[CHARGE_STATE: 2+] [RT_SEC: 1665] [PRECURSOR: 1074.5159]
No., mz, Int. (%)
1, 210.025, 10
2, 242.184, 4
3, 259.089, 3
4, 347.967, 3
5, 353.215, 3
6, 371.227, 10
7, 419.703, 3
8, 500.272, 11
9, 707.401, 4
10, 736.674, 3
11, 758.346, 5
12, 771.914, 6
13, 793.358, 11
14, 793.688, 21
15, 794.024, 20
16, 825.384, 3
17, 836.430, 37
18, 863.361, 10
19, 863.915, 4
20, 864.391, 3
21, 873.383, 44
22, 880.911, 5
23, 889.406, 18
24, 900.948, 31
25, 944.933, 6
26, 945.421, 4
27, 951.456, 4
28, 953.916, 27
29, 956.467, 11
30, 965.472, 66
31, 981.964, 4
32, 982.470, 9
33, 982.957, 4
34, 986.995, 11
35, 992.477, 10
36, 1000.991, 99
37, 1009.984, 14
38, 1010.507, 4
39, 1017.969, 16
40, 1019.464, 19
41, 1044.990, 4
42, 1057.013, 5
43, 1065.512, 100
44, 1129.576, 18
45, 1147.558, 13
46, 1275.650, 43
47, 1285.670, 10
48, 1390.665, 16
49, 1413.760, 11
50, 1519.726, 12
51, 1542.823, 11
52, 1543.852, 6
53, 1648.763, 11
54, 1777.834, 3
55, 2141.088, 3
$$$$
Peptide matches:
#1 LKEEEEDKKRKEEEEAE - very high
Elemental formula: C88H146N24O38; Theoretical neutral mass: 2147.0230 Da; Precursor error: -2.7 ppm; Explained intensity: 81%; Backbone bonds with an ion: 16 of 16; Order not fixed by the main ion series: none
Fragment annotation:
- b2, 242.184
- b3-H2O, 353.215
- b3, 371.227
- b4, 500.272
- b11++, 707.401
- b6, 758.346
- b12++, 771.914
- b13++, 836.430
- y7, 863.361
- b7, 873.383
- y14++, 889.406
- b14++, 900.948
- y15-H2O++, 944.933
- y15-NH3++, 945.421
- y15++, 953.916
- b15-H2O++, 956.467
- b15++, 965.472
- b16-NH3++, 992.477
- b16++, 1000.991
- y16++, 1017.969
- y8, 1019.464
- precursor-H2O++, 1065.512
- b9, 1129.576
- y9, 1147.558
- y10, 1275.650
- b10, 1285.670
- y11, 1390.665
- b11, 1413.760
- y12, 1519.726
- b12, 1542.823
- y13, 1648.763
- y14, 1777.834

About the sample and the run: The sample analysed here came from Homo sapiens. Sample details: material: lung tissue; clinical group: lung adenocarcinoma tumor; method: nanoLC-MS/MS, Q Exactive Plus, data-dependent, label-free. Peptides were fragmented with HCD.